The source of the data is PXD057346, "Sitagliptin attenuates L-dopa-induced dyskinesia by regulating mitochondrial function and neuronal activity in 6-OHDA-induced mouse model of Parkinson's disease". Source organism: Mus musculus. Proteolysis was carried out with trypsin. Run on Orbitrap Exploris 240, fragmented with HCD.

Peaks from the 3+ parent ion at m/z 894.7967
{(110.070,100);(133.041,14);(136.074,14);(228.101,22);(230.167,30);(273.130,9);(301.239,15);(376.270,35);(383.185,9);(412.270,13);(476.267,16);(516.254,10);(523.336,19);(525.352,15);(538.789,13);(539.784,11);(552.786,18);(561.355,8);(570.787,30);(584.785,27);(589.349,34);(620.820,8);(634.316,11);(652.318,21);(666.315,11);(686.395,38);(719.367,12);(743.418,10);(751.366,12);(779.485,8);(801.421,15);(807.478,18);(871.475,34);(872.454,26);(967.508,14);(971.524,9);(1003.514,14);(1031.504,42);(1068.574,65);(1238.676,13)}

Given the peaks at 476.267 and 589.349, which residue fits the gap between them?
The two peaks differ by 113.082; this matches leucine or isoleucine (L/I), residue mass 113.084.

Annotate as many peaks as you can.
{"376.270": "y1+", "523.336": "y2+", "686.395": "y3+", "801.421": "y4+", "872.454": "y5+", "971.524": "y6+", "1068.574": "y7+", "1238.676": "y9+", "476.267": "b2+", "589.349": "b3+", "743.418": "b5+", "871.475": "b6+", "1031.504": "b7+", "584.785": "b8++", "666.315": "b9++", "751.366": "b11++", "412.270": "b2-CH4SO+", "525.352": "b3-CH4SO+", "807.478": "b6-CH4SO+", "967.508": "b7-CH4SO+", "301.239": "a1+", "561.355": "a3+", "1003.514": "a7+", "383.185": "PVAD internal", "110.070": "imm H", "133.041": "imm C(cam)", "136.074": "imm Y", "230.167": "tag ion"}

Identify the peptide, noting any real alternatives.
[TMT6plex]-VM[Oxidation]LPGQC[Carbamidomethyl]HYLGLPVADYFK[TMT6plex] - 99%

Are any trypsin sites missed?
The peptide contains none.

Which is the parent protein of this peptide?
ERI1 exoribonuclease 3 (Eri3, Q8C460), residues 252 to 270.

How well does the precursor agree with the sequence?
A theoretical m/z of 894.8111 puts the error at -16.1 ppm.